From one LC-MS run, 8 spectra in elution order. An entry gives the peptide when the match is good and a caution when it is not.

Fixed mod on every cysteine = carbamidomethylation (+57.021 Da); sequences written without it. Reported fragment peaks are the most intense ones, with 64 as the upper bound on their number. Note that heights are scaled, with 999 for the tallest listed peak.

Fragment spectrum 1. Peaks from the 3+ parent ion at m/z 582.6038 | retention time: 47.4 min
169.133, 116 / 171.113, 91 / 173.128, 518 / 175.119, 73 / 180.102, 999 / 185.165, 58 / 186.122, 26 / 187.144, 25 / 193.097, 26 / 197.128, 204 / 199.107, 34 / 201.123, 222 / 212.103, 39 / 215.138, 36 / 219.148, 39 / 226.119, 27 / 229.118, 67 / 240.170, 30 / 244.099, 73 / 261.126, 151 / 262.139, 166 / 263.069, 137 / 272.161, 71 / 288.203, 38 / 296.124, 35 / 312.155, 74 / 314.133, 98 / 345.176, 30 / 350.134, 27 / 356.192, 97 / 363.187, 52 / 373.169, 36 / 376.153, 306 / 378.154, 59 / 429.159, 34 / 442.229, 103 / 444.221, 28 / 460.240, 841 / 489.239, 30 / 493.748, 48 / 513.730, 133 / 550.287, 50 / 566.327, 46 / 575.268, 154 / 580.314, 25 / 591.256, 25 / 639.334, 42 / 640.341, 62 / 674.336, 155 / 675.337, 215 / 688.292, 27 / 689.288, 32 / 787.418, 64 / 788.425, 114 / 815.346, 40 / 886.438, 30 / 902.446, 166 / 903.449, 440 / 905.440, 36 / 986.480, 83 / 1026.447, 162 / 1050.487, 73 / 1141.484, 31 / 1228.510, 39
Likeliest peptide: TVAVFSDPNCGYCKK (99%)
Monoisotopic mass: 1744.7913 Da
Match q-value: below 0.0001
Order not fixed by the main ion series: T1-V2, P8-N9, C10-K15
Peak identities: 815.346 [y(6)] | 1026.447 [y(8)] | 513.730 [y(8)(2+)] | 1141.484 [y(9)] | 1228.510 [y(10)] | 688.292 [y(11)(2+)] | 201.123 [b(2)] | 272.161 [b(3)] | 173.128 [a(2)]
Apparently also in the isolation window: LM[Oxidation]DIVDPTDK (2+, m/z 581.79): 261.126 [b(2)] | 262.139 [y(2)] | 363.187 [y(3)] | 376.153 [b(3)] | 460.240 [y(4)] | 489.239 [b(4)] | 575.268 [y(5)] | 674.336 [y(6)] | 787.418 [y(7)] | 902.446 [y(8)]

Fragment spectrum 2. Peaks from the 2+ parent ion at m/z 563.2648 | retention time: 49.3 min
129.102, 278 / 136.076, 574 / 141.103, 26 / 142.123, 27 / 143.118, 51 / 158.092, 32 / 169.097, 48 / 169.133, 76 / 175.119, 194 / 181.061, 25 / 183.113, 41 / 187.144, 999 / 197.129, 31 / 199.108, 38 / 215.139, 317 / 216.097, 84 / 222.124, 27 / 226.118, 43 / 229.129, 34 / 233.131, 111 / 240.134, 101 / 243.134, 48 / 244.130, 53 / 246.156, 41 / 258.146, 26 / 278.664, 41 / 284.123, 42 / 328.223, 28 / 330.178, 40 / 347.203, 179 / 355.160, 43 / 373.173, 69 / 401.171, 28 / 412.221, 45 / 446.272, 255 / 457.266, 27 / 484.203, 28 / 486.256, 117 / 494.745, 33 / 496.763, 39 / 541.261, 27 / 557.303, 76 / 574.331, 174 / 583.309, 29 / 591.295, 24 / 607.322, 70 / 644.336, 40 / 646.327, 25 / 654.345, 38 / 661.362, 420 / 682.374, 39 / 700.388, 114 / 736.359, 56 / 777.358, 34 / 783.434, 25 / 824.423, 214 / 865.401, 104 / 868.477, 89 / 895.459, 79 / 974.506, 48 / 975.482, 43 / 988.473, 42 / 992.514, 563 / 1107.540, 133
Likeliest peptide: M[Oxidation]LEEGEVFR (90%)
Monoisotopic mass: 1124.5172 Da
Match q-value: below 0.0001
Order not fixed by the main ion series: M1-L2, G5-F8
Peak identities: 175.119 [y(1)] | 607.322 [y(5)] | 736.359 [y(6)] | 865.401 [y(7)] | 158.092 [y(1)-17] | 197.129 [b(2)-64] | 233.131 [a(2)]

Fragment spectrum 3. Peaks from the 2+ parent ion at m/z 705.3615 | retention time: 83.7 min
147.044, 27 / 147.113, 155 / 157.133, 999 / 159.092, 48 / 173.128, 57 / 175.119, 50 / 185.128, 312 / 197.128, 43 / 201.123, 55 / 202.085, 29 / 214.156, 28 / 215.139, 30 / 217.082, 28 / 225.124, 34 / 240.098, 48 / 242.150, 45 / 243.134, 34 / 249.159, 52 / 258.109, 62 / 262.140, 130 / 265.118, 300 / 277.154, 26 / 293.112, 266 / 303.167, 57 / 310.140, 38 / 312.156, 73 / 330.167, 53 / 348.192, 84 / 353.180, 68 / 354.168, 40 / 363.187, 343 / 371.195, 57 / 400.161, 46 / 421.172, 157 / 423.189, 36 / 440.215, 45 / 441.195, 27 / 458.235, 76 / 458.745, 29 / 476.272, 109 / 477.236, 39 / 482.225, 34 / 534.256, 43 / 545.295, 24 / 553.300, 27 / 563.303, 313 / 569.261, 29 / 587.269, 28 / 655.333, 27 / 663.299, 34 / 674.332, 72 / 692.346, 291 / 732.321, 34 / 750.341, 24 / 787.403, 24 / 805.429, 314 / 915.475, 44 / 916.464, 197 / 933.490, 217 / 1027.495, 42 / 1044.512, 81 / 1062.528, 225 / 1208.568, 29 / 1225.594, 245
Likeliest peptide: AIYEQLESITDK (99%)
Monoisotopic mass: 1408.7086 Da
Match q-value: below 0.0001
Order not fixed by the main ion series: A1-I2
Peak identities: 147.113 [y(1)] | 262.140 [y(2)] | 363.187 [y(3)] | 476.272 [y(4)] | 563.303 [y(5)] | 692.346 [y(6)] | 805.429 [y(7)] | 933.490 [y(8)] | 1062.528 [y(9)] | 1225.594 [y(10)] | 185.128 [b(2)] | 348.192 [b(3)] | 477.236 [b(4)] | 545.295 [y(5)-18] | 674.332 [y(6)-18] | 915.475 [y(8)-18] | 916.464 [y(8)-17] | 1044.512 [y(9)-18] | 1208.568 [y(10)-17] | 157.133 [a(2)] | 173.128 [SI-28 internal] | 197.128 [IT-18 internal] | 201.123 [SI internal] | 214.156 [QL-28 internal] | 215.139 [IT internal] | 217.082 [ES internal] | 225.124 [LE-18 internal] | 240.098 [EQ-18 internal] | 242.150 [QL internal] | 243.134 [LE internal] | 249.159 [IY-28 internal] | 258.109 [EQ internal] | 265.118 [YE-28 internal] | 277.154 [IY internal] | 293.112 [YE internal] | 312.156 [LES-18 internal] | 330.167 [LES internal] | 353.180 [EQL-18 internal] | 371.195 [EQL internal] | 421.172 [YEQ internal] | 534.256 [IYEQ internal]

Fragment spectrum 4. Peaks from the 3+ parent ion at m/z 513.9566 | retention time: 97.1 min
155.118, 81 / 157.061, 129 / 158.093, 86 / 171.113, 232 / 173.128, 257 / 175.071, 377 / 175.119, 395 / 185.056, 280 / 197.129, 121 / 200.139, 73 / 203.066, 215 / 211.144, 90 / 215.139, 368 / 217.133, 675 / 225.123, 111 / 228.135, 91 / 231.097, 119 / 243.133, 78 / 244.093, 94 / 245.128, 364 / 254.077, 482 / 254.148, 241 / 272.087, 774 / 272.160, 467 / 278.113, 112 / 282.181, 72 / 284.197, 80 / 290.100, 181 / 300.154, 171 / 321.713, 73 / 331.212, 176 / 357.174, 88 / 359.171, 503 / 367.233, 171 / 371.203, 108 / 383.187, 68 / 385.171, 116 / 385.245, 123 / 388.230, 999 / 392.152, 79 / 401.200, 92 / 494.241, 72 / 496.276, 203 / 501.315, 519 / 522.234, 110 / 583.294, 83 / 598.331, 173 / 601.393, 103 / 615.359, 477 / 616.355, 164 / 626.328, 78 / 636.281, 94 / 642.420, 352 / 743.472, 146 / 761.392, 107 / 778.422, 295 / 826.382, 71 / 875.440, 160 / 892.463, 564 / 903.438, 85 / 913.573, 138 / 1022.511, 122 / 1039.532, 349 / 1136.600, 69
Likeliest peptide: HFGIGADQILIVEK (60%) or anything else (40%)
Peak identities: 601.393 [y(5)] | 583.294 [b(6)] | 826.382 [b(8)] | 494.241 [b(5)-18]
Apparently also in the isolation window: DSSIPFNYNLGGVR (3+, m/z 513.59): 175.119 [y(1)] | 203.066 [b(2)] | 290.100 [b(3)] | 331.212 [y(3)] | 388.230 [y(4)] | 501.315 [y(5)] | 615.359 [y(6)] | 778.422 [y(7)] | 892.463 [y(8)] | 1039.532 [y(9)]

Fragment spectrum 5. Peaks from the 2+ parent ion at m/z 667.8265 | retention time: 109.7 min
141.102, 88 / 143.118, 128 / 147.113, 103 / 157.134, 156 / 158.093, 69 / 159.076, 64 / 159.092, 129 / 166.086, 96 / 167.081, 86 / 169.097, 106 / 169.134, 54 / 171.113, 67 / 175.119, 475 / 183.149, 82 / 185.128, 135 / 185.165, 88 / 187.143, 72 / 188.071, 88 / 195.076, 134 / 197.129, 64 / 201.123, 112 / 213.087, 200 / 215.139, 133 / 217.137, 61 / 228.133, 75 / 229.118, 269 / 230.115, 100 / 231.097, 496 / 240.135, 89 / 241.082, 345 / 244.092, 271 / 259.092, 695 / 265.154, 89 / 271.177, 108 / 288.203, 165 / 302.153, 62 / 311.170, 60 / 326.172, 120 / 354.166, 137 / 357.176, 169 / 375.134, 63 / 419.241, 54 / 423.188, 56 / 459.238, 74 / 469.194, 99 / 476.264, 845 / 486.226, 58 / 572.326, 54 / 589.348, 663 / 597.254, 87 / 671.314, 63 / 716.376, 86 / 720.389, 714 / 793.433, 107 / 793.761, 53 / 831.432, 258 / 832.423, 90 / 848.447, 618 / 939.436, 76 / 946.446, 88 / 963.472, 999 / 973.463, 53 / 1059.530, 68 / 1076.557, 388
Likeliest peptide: EEIDQMIGMLR (99%)
Monoisotopic mass: 1333.6370 Da
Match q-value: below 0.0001
Order not fixed by the main ion series: none
Peak identities: 175.119 [y(1)] | 288.203 [y(2)] | 419.241 [y(3)] | 476.264 [y(4)] | 589.348 [y(5)] | 720.389 [y(6)] | 848.447 [y(7)] | 963.472 [y(8)] | 1076.557 [y(9)] | 259.092 [b(2)] | 158.093 [y(1)-17] | 271.177 [y(2)-17] | 459.238 [y(4)-17] | 572.326 [y(5)-17] | 946.446 [y(8)-17] | 1059.530 [y(9)-17] | 241.082 [b(2)-18] | 354.166 [b(3)-18] | 469.194 [b(4)-18] | 597.254 [b(5)-18] | 231.097 [a(2)] | 143.118 [IG-28 internal] | 171.113 [IG internal] | 201.123 [ID-28 internal] | 229.118 [ID internal] | 244.092 [DQ internal] | 302.153 [MIG internal] | 357.176 [IDQ internal] | 375.134 [DQM internal]

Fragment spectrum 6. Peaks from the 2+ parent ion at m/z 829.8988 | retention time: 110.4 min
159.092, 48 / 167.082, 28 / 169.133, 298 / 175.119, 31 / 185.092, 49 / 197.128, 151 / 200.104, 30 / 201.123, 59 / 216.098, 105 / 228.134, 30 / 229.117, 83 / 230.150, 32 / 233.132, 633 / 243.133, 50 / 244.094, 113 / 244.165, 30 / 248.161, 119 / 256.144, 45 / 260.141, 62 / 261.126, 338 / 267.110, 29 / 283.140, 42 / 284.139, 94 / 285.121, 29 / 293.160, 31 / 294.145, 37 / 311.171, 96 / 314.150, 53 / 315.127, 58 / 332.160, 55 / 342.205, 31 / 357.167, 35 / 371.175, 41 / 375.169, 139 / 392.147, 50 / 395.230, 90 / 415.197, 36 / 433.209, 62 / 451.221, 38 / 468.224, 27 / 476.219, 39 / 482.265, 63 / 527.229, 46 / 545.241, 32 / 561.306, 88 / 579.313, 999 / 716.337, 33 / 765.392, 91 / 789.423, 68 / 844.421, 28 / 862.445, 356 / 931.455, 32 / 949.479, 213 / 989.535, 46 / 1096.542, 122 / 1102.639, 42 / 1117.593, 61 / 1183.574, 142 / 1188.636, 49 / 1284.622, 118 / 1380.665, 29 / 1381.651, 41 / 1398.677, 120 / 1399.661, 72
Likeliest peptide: M[Oxidation]LNTSFSPWPSFTK (99%)
Monoisotopic mass: 1657.7810 Da
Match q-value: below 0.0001
Order not fixed by the main ion series: M1-L2, T13-K14
Peak identities: 248.161 [y(2)] | 395.230 [y(3)] | 482.265 [y(4)] | 579.313 [y(5)] | 765.392 [y(6)] | 862.445 [y(7)] | 949.479 [y(8)] | 1096.542 [y(9)] | 1183.574 [y(10)] | 1284.622 [y(11)] | 1398.677 [y(12)] | 261.126 [b(2)] | 375.169 [b(3)] | 476.219 [b(4)] | 230.150 [y(2)-18] | 561.306 [y(5)-18] | 931.455 [y(8)-18] | 1380.665 [y(12)-18] | 1381.651 [y(12)-17] | 197.128 [b(2)-64] | 311.171 [b(3)-64] | 545.241 [b(5)-18] | 233.132 [a(2)] | 167.082 [SP-18 internal] | 185.092 [SP internal] | 216.098 [NT internal] | 228.134 [LN internal] | 256.144 [PW-28 internal] | 284.139 [PW internal] | 314.150 [FSP-18 internal] | 332.160 [FSP internal] | 433.209 [PSFT internal] | 468.224 [SPWP internal] | 716.337 [PWPSFT internal] | 159.092 [immonium W]
Apparently also in the isolation window: DLLEAGATVTPFATPR (2+, m/z 829.94): 175.119 [y(1)] | 229.117 [b(2)] | 342.205 [b(3)] | 789.423 [y(7)] | 989.535 [y(9)] | 1117.593 [y(11)] | 1188.636 [y(12)]

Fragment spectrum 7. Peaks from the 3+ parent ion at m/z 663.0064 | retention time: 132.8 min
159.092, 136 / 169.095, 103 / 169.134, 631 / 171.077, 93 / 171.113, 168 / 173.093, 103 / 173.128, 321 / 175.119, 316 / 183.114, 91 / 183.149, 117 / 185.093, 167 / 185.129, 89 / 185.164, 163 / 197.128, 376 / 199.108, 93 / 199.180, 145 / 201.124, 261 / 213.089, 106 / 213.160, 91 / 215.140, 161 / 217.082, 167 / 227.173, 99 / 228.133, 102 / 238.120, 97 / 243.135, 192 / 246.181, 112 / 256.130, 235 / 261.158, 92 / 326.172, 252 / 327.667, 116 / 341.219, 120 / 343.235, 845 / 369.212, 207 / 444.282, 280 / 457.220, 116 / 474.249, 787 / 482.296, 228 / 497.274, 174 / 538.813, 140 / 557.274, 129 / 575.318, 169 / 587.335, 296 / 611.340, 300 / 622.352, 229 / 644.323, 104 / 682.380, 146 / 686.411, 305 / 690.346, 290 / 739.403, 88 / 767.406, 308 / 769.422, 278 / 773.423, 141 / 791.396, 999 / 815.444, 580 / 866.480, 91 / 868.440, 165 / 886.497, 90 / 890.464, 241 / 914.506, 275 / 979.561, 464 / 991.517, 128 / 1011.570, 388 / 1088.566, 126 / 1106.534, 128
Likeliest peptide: GAPSALIEAADTVTDMTPVK (99%)
Monoisotopic mass: 1985.9980 Da
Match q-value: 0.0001
Order not fixed by the main ion series: G1-L6, I7-E8, V19-K20
Peak identities: 246.181 [y(2)] | 343.235 [y(3)] | 444.282 [y(4)] | 575.318 [y(5)] | 690.346 [y(6)] | 791.396 [y(7)] | 890.464 [y(8)] | 991.517 [y(9)] | 1106.534 [y(10)] | 497.274 [b(6)] | 739.403 [b(8)] | 238.120 [APS-18 internal] | 256.130 [APS internal] | 369.212 [PSAL internal] | 482.296 [PSALI internal] | 611.340 [PSALIE internal]

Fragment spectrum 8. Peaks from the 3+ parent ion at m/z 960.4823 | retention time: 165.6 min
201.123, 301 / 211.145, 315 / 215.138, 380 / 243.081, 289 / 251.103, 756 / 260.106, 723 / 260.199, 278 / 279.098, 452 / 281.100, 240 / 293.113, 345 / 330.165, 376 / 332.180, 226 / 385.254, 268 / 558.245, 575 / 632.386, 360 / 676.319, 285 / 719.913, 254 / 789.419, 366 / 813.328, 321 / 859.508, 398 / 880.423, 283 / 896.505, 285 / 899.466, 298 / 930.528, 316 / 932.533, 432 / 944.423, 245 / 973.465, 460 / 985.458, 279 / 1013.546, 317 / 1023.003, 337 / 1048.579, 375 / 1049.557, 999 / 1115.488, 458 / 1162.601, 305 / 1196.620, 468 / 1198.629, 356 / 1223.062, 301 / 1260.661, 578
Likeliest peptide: TAAKDEPTADDLYEVGCIANILQMLK (60%) or anything else (40%)
Peak identities: 260.199 [y(2)] | 632.386 [y(5)] | 859.508 [y(7)] | 930.528 [y(8)] | 1260.661 [y(11)] | 1115.488 [b(11)] | 558.245 [b(11)(2+)]

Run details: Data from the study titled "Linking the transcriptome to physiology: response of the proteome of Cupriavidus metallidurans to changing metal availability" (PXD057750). This one is from Cupriavidus metallidurans CH34. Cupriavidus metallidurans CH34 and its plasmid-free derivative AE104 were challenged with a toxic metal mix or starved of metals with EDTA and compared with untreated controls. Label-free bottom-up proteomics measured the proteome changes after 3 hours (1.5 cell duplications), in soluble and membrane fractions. Sample details: medium: Tris-buffered mineral salt medium with sodium gluconate. The digesting enzyme was trypsin. Measured on Orbitrap Exploris 480 (HCD).